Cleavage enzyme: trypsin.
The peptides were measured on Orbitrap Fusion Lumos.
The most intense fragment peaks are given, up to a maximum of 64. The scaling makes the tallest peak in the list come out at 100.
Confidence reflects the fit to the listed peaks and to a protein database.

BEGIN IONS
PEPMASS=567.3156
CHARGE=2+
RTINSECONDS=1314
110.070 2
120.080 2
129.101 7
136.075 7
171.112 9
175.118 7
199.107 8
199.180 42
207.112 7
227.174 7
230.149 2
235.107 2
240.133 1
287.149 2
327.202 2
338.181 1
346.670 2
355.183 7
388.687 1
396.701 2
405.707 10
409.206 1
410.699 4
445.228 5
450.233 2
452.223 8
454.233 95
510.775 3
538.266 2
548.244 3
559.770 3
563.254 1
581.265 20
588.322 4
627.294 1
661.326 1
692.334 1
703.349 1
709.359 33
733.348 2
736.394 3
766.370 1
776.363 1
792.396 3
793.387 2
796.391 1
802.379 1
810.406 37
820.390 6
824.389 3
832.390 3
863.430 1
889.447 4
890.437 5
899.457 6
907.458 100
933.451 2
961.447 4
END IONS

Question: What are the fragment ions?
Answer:
* 136.075 = immonium Y
* 171.112 = internal PT-CO
* 175.118 = y1
* 199.107 = internal PT
* 199.180 = a2
* 227.174 = b2
* 230.149 = internal TK
* 327.202 = internal PTK
* 338.181 = y2
* 346.670 = y5-NH3++
* 355.183 = y5++
* 396.701 = y6-H2O++
* 405.707 = y6++
* 445.228 = y7-H2O++
* 452.223 = y3
* 454.233 = y7++
* 510.775 = y8++
* 563.254 = y4-H2O
* 581.265 = y4
* 692.334 = y5-NH3
* 709.359 = y5
* 733.348 = internal PTKENY
* 792.396 = y6-H2O
* 793.387 = y6-NH3
* 810.406 = y6
* 889.447 = y7-H2O
* 890.437 = y7-NH3
* 907.458 = y7

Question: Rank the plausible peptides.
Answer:
1. LIPTKENYR	high
Probable second peptide in the scan: FREDLYHR/2 at m/z 568.28, with b4 548.244, y4 588.322, b5 661.326, y5 703.349, b6 824.389, y6 832.390, b7 961.447